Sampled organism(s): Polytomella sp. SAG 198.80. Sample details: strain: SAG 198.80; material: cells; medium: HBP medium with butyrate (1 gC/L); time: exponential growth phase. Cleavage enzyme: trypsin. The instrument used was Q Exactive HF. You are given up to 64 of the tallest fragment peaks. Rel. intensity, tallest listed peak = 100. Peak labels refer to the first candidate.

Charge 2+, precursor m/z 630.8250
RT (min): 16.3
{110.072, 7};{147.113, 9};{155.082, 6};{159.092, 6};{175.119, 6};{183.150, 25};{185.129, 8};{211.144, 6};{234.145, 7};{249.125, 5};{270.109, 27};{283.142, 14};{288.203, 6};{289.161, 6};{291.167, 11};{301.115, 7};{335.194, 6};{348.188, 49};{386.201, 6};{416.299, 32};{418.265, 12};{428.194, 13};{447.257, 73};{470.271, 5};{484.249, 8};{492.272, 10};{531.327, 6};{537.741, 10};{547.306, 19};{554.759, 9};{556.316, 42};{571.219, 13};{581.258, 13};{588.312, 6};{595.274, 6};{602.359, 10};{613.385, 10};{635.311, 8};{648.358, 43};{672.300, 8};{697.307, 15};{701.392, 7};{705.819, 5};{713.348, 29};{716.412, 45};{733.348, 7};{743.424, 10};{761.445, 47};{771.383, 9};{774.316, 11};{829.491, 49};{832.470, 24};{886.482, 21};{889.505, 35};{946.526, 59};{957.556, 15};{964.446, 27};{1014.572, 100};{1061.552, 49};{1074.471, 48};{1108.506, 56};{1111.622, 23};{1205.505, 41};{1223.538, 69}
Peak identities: {"y1": 147.11, "y4": 418.27, "y5": 547.31, "y6": 648.36, "y7": 761.45, "y8": 832.47, "y9": 889.51, "y10": 946.53, "y11": 1061.55, "y7-H2O": 743.42, "b8-H2O": 595.27, "int ADGG": 301.12}
Sequences that fit:
1. GAADGGALTEASLK (99%)
Calculated monoisotopic mass: 1259.6357 Da | Explained intensity: 23% | Cleavages seen: 9 of 13 | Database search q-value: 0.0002 | Protein: Anaphase-promoting complex subunit 4 WD40 domain-containing protein (PPAR00522_LOCUS3386, A0A7S0UR52) | Observed mass: 1259.635 Da | Stretches of unproven order: G1-A3, A11-L13